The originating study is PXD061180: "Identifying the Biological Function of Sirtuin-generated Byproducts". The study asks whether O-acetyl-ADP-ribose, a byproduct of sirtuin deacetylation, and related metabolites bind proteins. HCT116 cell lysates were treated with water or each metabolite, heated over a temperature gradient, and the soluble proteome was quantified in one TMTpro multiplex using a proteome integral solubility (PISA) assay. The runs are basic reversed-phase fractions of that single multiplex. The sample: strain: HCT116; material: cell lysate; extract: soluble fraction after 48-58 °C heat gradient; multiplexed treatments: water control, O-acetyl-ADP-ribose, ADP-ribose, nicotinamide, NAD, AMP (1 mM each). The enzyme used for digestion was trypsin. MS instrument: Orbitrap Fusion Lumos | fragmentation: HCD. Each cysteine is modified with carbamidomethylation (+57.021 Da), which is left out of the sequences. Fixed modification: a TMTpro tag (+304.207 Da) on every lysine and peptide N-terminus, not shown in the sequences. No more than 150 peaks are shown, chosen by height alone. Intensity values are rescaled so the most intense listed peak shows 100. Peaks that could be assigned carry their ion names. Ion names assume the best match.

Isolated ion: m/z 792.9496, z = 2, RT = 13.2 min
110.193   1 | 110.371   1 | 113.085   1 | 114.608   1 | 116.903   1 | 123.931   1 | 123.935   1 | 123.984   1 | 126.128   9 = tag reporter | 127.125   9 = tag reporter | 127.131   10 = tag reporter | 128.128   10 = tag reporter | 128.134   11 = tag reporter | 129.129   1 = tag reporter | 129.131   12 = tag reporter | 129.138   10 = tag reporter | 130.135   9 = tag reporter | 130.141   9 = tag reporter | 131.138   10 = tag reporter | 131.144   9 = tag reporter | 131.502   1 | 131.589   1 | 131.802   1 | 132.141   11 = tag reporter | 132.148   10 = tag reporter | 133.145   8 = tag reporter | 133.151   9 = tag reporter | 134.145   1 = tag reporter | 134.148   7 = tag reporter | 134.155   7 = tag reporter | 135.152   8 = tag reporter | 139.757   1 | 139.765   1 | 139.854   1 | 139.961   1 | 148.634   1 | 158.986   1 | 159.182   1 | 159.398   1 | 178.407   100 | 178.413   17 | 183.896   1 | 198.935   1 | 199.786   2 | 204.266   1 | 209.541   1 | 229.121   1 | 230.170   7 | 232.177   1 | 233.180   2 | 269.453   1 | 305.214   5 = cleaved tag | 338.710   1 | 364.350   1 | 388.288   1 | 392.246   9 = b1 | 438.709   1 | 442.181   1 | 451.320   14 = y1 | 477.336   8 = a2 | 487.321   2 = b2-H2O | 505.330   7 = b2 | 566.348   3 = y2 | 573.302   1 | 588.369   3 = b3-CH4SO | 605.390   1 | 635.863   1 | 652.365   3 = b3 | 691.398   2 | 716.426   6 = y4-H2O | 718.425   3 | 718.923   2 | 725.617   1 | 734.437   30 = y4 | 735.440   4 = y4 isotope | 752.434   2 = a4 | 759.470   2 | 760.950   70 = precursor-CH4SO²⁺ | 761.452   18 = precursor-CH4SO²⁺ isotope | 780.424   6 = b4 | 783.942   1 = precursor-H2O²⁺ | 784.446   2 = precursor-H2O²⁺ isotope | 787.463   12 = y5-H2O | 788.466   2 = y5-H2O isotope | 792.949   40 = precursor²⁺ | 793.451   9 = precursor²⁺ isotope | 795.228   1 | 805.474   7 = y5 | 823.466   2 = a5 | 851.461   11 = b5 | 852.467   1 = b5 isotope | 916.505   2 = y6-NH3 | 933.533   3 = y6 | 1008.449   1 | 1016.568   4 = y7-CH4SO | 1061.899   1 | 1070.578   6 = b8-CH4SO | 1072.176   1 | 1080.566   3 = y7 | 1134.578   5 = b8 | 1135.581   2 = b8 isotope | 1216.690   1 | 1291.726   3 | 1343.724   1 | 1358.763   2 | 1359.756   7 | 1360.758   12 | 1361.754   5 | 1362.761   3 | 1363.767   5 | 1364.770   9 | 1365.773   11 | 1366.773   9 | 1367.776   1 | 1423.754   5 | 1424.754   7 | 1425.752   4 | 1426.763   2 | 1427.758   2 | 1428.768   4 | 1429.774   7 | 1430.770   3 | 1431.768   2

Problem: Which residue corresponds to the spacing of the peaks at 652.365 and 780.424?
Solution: Taking the difference yields 128.059, in agreement with glutamine (Q), residue mass 128.059.

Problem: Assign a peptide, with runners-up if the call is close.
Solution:
1. SIM[+15.9949]QAPADK (confidence 0.99)

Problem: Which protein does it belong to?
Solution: Importin-9 (IPO9, Q96P70), residues 653 to 661.